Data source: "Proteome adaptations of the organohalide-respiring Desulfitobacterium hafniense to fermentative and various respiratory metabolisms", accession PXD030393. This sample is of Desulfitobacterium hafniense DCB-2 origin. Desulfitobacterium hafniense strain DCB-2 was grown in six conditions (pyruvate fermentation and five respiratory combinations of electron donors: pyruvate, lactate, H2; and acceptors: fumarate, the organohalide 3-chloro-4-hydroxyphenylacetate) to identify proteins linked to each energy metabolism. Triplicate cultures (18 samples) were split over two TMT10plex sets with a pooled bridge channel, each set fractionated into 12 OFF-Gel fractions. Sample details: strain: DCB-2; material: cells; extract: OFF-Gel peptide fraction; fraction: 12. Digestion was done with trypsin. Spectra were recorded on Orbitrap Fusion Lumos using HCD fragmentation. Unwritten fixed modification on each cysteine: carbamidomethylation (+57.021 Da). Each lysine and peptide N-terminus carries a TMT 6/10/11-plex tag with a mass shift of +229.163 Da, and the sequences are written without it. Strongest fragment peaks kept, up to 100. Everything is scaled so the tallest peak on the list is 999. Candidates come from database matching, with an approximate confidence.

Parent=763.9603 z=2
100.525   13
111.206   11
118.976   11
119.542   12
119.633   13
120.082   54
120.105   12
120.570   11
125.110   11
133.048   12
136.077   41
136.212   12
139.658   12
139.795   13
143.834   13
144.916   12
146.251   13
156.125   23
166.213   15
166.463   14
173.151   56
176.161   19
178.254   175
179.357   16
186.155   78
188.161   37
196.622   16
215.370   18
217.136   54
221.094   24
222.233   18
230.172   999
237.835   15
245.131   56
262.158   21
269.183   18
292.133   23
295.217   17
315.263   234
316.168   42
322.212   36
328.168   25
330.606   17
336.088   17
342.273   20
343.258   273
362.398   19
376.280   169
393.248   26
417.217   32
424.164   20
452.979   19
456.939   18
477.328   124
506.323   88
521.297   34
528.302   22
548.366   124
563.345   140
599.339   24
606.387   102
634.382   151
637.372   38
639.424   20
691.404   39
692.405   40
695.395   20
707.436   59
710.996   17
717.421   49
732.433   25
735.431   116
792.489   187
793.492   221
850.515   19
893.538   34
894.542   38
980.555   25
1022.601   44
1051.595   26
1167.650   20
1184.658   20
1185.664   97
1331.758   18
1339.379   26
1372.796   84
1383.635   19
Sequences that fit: {"IYGATPFATK": 0.99}
Modifications: only the fixed ones | Mass error: +9.8 ppm | Backbone bonds with an ion: 8 of 9 | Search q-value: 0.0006 | Species: Desulfitobacterium hafniense | Stretches of unproven order: P6-F7
Identified fragments: 120.082 = immonium F, 136.077 = immonium Y, 230.172 = cleaved tag, 292.133 = internal YGA, 315.263 = a1, 316.168 = internal PFA, 343.258 = b1, 376.280 = y1, 417.217 = internal ATPF, 477.328 = y2, 506.323 = b2, 548.366 = y3, 563.345 = b3, 606.387 = a4, 634.382 = b4, 707.436 = a5, 717.421 = b5-H2O, 735.431 = b5, 792.489 = y5, 893.538 = y6, 894.542 = y6 isotope, 1184.658 = y9